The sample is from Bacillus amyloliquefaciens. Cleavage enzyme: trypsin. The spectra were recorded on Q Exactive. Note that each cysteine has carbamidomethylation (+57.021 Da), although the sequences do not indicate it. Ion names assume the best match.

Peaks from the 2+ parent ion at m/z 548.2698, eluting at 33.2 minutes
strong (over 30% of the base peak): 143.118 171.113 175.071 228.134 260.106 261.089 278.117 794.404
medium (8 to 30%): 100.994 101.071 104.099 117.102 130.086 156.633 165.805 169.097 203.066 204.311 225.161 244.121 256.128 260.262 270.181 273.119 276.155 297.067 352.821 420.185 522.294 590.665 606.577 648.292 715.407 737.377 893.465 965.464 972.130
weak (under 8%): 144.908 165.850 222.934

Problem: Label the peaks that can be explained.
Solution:
276.155	y2+ +EK
522.294	y4+ +FV
737.377	y6+ +SQ
794.404	y7+ +G
893.465	y8+ +V
203.066	b2+ +DS
130.086	y1-NH3+
175.071	a2+
273.119	int(GSQ)
420.185	int(GSQF)
101.071	immonium Q

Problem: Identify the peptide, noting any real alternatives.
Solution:
- DSVGSQFVEK (very high, 99%)

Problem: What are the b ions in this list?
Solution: b2.

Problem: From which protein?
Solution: DUF4352 domain-containing protein (PV946_07565, A0A9Q3LGE8), residues 67 to 76.

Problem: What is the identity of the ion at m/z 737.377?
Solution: At m/z 737.377: y6+, corresponding to the last 6 residues (SQFVEK), charge 1+.